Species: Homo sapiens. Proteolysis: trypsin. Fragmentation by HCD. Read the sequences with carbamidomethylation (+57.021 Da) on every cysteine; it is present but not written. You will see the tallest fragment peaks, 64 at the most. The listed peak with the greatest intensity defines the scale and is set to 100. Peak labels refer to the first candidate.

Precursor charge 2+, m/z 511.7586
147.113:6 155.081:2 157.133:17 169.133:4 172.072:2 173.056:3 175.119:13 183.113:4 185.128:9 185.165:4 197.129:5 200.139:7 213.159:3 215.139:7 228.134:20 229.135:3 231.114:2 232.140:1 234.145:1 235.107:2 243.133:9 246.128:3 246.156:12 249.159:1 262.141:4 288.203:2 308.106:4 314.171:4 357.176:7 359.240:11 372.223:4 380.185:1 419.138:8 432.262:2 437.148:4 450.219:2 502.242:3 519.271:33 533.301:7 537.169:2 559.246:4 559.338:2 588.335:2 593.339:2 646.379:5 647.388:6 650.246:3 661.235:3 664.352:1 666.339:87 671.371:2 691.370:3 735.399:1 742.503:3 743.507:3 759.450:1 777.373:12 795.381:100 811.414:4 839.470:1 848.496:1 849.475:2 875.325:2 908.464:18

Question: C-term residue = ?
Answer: R (arginine).

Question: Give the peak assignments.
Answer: y1 175.119 | y2 246.156 | y3 359.240 | y4 519.271 | y5 666.339 | y6 795.381 | y7 908.464 | b2 228.134 | b3 357.176 | y4-NH3 502.242 | a2 200.139 | internal IA-CO 157.133 | internal IA 185.128 | internal IE-CO 215.139 | internal IE 243.133 | internal FC 308.106 | internal EFC-H2O 419.138 | internal EFC 437.148

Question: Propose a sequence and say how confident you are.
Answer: (carb)-AIEFCIAR
Assignment confidence: almost certain

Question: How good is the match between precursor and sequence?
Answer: theoretical_mz=511.7580; error=+1.1 ppm.

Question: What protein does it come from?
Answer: Tripeptidyl-peptidase 2 (TPP2, P29144), residues 729 to 736.

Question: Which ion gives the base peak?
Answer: That's y6 at m/z 795.381, in other words the last 6 residues (EFCIAR), charge 1+.

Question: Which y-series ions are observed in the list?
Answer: y1, y2, y3, y4, y5, y6 and y7.